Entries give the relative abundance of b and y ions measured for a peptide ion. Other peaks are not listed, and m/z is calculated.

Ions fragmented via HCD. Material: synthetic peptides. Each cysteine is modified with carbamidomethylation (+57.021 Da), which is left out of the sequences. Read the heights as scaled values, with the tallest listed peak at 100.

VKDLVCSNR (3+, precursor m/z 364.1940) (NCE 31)
175.119	16	y1
228.171	5	b2
268.616	7	y4 2+
289.162	8	y2
343.198	13	b3
376.194	56	y3
456.282	18	b4
496.253	8	y8 2+
536.225	100	y4
555.350	3	b5
635.293	7	y5
748.377	5	y6
863.404	8	y7

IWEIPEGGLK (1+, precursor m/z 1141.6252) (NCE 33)
147.113	1	y1
300.171	19	b2
317.218	3	y3
374.240	16	y4
429.213	33	b3
503.282	3	y5
542.297	2	b4
600.335	100	y6
713.419	14	y7
842.462	5	y8
882.436	2	b8
1028.541	3	y9

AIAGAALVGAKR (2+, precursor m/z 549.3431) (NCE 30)
175.119	9	y1
185.128	50	b2
256.166	7	b3
313.187	9	b4
357.735	5	y7 2+
384.224	15	b5
393.253	7	y8 2+
421.764	28	y9 2+
431.272	39	y4
455.261	13	b6
457.283	91	y10 2+
513.825	12	y11 2+
530.341	38	y5
568.345	11	b7
643.425	31	y6
714.462	46	y7
785.499	15	y8
842.521	45	y9
913.558	100	y10

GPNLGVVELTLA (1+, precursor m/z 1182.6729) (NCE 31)
269.124	38	b3
382.208	63	b4
439.230	27	b5
538.298	100	b6
637.367	47	b7
766.409	55	b8
879.493	31	b9
980.541	14	b10
1093.625	10	b11

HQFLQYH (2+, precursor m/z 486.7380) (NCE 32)
156.077	100	y1
266.125	40	b2
319.140	35	y2
409.203	3	b6 2+
413.193	19	b3
447.199	5	y3
526.277	16	b4
560.283	7	y4
654.336	19	b5
707.351	15	y5
817.399	12	b6
835.410	5	y6